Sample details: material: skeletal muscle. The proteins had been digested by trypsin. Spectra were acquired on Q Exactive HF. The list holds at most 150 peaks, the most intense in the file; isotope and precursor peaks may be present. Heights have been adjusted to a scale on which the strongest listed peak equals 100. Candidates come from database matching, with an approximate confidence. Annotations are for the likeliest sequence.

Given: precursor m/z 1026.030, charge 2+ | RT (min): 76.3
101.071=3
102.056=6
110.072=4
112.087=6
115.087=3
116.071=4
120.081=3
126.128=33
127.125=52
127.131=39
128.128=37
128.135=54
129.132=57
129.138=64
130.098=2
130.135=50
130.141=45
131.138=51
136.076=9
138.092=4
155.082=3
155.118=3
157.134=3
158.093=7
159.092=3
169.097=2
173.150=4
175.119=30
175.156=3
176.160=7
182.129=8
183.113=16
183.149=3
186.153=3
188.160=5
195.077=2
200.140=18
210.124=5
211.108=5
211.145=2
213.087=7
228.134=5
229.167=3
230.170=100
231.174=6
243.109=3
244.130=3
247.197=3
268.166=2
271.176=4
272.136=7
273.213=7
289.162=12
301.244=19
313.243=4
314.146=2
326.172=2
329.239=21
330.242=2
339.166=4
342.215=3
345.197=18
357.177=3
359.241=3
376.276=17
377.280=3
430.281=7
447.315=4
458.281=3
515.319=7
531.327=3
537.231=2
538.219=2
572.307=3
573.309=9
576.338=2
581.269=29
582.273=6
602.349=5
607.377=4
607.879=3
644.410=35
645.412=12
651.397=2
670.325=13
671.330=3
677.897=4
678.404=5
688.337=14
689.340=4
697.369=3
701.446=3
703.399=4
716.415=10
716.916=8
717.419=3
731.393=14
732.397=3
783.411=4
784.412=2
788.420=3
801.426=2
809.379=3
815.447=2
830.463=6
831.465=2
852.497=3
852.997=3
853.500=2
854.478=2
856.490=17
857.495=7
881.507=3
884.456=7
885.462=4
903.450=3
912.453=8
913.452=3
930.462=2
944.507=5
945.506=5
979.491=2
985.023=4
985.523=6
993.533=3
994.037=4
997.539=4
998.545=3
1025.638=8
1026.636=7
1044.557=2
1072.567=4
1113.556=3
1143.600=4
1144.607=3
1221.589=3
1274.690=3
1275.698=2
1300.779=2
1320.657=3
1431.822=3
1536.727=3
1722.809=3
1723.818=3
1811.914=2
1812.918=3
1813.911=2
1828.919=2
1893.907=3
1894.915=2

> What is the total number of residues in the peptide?
Its length is 15 residues.

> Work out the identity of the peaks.
y1 175.119; y2 289.162; y4 581.269; y6 809.379; y8 979.491; y10 1221.589; y11 1320.657; y13 1536.727; y14 1722.809; b1 329.239; b2 515.319; b3 602.349; b4 731.393; b5 830.463; b6 944.507; b7 1072.567; b8 1143.600; y1-NH3 158.093; y2-NH3 272.136; a1 301.244; a4 703.399; int. NQA 314.146; Imm-Q 101.071; Imm-E 102.056; Imm-R-NH3 112.087; Imm-Y 136.076; Imm-W 159.092; intact tag 230.170; reporter 126.128; reporter 127.125; reporter 127.131; reporter 128.128; reporter 128.135; reporter 129.132; reporter 129.138; reporter 130.135; reporter 130.141; reporter 131.138; intact tag M+1 231.174; b1 M+1 330.242; y4 M+1 582.273; b4 M+1 732.397; b5 M+1 831.465; b6 M+1 945.506; b8 M+1 1144.607; y14 M+1 1723.818

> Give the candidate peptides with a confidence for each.
(+229.16)-VWSEVNQAVLDYENR (prob. 99%)

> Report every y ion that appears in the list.
y1, y2, y4, y6, y8, y10, y11, y13 and y14.

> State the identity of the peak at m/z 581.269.
That's y4 at m/z 581.269, in other words the last 4 residues (YENR), charge 1+.

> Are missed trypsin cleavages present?
No site was missed.